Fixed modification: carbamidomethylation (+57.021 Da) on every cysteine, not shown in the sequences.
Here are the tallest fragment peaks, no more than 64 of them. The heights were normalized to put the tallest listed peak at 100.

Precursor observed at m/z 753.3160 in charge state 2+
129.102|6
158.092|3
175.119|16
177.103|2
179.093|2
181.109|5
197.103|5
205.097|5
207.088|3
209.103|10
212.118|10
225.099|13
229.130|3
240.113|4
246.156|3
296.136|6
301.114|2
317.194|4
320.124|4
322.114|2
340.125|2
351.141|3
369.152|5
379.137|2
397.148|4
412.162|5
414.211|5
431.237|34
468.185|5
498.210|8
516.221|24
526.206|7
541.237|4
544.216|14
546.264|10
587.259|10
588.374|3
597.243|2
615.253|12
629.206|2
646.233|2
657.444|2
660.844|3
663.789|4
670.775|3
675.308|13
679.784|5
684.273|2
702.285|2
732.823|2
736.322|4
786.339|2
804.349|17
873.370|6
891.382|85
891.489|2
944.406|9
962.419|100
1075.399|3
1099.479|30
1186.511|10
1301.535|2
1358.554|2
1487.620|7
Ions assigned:
| m/z | ion |
|---|---|
| 175.12 | y1 |
| 246.16 | y2 |
| 317.19 | y3 |
| 431.24 | y4 |
| 546.26 | y5 |
| 675.31 | y6 |
| 804.35 | y7 |
| 891.38 | y8 |
| 962.42 | y9 |
| 1099.48 | y10 |
| 1186.51 | y11 |
| 1301.54 | y12 |
| 1358.55 | y13 |
| 679.78 | y13 2+ |
| 205.10 | b2 |
| 320.12 | b3 |
| 544.22 | b5 |
| 615.25 | b6 |
| 702.29 | b7 |
| 1075.40 | b10 |
| 158.09 | y1-NH3 |
| 229.13 | y2-NH3 |
| 414.21 | y4-NH3 |
| 786.34 | y7-H2O |
| 873.37 | y8-H2O |
| 944.41 | y9-H2O |
| 541.24 | y10-H2O 2+ |
| 670.78 | y13-H2O 2+ |
| 526.21 | b5-H2O |
| 597.24 | b6-H2O |
| 684.27 | b7-H2O |
| 177.10 | a2 |
| 516.22 | a5 |
| 587.26 | a6 |
| 181.11 | internal-HA-CO |
| 197.10 | internal-SH-CO |
| 207.09 | internal-SH-H2O |
| 209.10 | internal-HA |
| 225.10 | internal-SH |
| 296.14 | internal-SHA |
| 301.11 | internal-DNA |
| 322.11 | internal-DSH-H2O |
| 340.13 | internal-DSH |
| 397.15 | internal-GDSH |
Possible identities:
  FGDSHASEEDNAAR [99%]
Chemical formula: C60H88N20O26; Share of listed intensity explained: 86%; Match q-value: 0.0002; Source protein: WW domain-containing protein (pqbp-1.1, O16786); Species: Caenorhabditis elegans; Measured neutral mass: 1504.617 Da; Termini: one end was not made by the enzyme; Order not shown by the fragments: none

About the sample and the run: The sample originates from Caenorhabditis elegans. Sample details: strain: syp-4::ha(ie29); gfp::cosa-1(meIs8); genotype: HA-tagged SYP-4, GFP-tagged COSA-1; material: meiotic nuclei from germline; time: young adult (48 hours after L1); medium: peptone-enriched nematode growth medium with E. coli OP50; treatment: bait: anti-HA antibody (SYP-4::HA); extract: anti-HA immunoprecipitation, in-gel digestion. The peptides result from digestion with chymotrypsin.